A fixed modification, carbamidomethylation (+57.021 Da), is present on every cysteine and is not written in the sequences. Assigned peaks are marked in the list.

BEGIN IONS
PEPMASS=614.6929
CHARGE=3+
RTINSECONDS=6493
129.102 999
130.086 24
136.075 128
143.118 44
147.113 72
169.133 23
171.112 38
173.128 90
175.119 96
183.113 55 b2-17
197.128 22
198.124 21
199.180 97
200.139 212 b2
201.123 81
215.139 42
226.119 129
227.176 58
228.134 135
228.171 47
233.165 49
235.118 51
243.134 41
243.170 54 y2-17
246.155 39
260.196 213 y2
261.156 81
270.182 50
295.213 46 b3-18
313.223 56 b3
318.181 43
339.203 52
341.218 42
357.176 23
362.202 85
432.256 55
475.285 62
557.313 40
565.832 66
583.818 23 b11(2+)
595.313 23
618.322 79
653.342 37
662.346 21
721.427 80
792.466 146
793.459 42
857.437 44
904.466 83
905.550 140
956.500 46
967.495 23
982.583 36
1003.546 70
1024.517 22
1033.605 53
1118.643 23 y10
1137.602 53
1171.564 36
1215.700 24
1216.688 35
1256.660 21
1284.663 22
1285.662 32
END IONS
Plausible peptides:
- AKLNLSPHGTFLGFVKL: 90%
Elemental formula: C88H140N22O21 | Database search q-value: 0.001 | Precursor neutral mass: 1841.057 Da
Likely also present: VPQIAFVITGGK (2+, m/z 615.36): y1 147.113, b2 197.128, y3 261.156, y4 362.202, y5 475.285, y7 721.427, y9 905.550, y10 1033.605

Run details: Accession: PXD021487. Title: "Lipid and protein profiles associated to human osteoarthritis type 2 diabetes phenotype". Sample origin: Homo sapiens. Sample details: material: cartilage tissue; clinical group: osteoarthritis; extract: tryptic peptide digest. The protease here was trypsin. MS/MS on Q Exactive, fragmentation by HCD.